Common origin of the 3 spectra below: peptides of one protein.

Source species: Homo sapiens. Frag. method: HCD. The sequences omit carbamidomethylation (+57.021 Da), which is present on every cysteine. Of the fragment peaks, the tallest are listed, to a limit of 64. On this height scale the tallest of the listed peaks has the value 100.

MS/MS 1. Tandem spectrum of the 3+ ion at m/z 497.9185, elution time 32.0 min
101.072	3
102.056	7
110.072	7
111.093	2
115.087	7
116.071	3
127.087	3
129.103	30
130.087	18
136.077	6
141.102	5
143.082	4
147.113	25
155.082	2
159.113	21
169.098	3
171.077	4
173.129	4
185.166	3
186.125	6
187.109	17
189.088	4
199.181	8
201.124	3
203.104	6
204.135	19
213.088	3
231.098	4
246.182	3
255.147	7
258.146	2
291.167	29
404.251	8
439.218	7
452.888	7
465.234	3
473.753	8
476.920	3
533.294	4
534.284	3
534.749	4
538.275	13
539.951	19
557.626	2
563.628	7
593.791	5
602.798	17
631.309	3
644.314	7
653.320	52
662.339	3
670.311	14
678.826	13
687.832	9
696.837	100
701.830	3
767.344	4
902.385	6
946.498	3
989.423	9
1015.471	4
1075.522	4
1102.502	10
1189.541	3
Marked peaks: 147.113 = y1, 204.135 = y2, 291.167 = y3, 404.251 = y4, 533.294 = y5, 662.339 = y6, 946.498 = y8, 473.753 = y8++, 538.275 = y9++, 602.798 = y10++, 653.320 = y11++, 696.837 = y12++, 187.109 = b2, 129.103 = y1-H2O, 130.087 = y1-NH3, 186.125 = y2-H2O, 258.146 = y5-H2O++, 593.791 = y10-H2O++, 687.832 = y12-H2O++, 169.098 = b2-H2O, 159.113 = a2, 171.077 = int ST-H2O, 173.129 = int IS-CO, 189.088 = int ST, 201.124 = int IS, 203.104 = int TE-CO, 213.088 = int TE-H2O, 231.098 = int TE, 101.072 = immonium Q, 102.056 = immonium E
Ranked matches: {"VSTEEQREEISGK": "99%"}

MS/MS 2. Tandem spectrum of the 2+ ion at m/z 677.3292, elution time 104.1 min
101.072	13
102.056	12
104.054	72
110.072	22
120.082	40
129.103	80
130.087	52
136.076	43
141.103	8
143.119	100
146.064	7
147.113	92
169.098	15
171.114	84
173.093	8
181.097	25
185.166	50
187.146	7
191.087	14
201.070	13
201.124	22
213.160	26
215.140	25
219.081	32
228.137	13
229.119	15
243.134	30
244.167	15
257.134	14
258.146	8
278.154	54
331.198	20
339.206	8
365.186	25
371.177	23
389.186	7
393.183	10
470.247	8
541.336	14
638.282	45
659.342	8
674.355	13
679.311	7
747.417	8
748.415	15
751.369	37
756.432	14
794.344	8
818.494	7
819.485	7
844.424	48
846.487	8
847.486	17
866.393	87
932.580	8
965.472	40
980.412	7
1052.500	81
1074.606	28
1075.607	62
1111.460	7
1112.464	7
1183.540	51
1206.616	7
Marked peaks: 147.113 = y1, 278.154 = y2, 365.186 = y3, 638.282 = y6, 751.369 = y7, 866.393 = y8, 965.472 = y9, 1052.500 = y10, 1183.540 = y11, 171.114 = b2, 389.186 = b4, 129.103 = y1-H2O, 130.087 = y1-NH3, 371.177 = b4-H2O, 470.247 = b5-H2O, 143.119 = a2, 191.087 = int MS-CO, 201.070 = int MS-H2O, 201.124 = int DL-CO, 219.081 = int MS, 229.119 = int DL, 258.146 = int LGS, 102.056 = immonium E, 104.054 = immonium M
Ranked matches: {"AVMSVDLGSESMK": "99%"}

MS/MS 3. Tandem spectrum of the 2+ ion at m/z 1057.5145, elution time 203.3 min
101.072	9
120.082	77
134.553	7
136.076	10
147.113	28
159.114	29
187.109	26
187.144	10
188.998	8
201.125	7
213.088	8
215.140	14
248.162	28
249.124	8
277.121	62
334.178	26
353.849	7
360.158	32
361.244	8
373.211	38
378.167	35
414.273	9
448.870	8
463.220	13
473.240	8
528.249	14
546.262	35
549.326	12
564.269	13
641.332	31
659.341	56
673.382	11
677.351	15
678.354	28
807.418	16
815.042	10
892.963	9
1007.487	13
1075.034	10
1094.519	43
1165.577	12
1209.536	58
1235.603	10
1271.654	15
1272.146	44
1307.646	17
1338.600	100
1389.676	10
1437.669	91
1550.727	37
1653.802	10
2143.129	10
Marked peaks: 147.113 = y1, 248.162 = y2, 361.244 = y3, 549.326 = y5, 678.354 = y6, 807.418 = y7, 1007.487 = y9, 1094.519 = y10, 1209.536 = y11, 1338.600 = y12, 1437.669 = y13, 1550.727 = y14, 187.109 = b2, 334.178 = b3, 463.220 = b4, 564.269 = b5, 677.351 = b6, 546.262 = b5-H2O, 659.341 = b6-H2O, 159.114 = a2, 187.144 = int TL-CO, 215.140 = int TL, 249.124 = int FE-CO, 277.121 = int FE, 360.158 = int FET-H2O, 378.167 = int FET, 120.082 = immonium F
Ranked matches: {"SVFETLVEDSAEEESTLTK": "99%"}

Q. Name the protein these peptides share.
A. Hypoxia up-regulated protein 1 (HYOU1, Q9Y4L1).

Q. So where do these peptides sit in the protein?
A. AVMSVDLGSESMK (34-46), SVFETLVEDSAEEESTLTK (558-576), VSTEEQREEISGK (762-774).

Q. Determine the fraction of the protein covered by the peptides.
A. Of the 999 residues in the protein, the peptides cover 45, or 5%.